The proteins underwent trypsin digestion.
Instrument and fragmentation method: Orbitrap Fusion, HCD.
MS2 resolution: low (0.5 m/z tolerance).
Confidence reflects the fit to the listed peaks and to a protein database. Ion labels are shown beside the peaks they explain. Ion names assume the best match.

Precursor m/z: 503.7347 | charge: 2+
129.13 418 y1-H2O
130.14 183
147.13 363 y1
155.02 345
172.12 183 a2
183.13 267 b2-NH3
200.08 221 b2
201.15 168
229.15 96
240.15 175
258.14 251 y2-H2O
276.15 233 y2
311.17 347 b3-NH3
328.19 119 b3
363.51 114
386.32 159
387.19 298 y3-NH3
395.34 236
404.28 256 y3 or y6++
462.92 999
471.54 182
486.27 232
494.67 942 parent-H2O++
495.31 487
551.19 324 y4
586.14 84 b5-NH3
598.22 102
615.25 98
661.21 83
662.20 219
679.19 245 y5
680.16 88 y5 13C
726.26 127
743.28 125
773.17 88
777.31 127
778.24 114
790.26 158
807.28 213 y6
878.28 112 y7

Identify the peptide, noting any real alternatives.
1) QAQQM[Oxidation]QEK	confident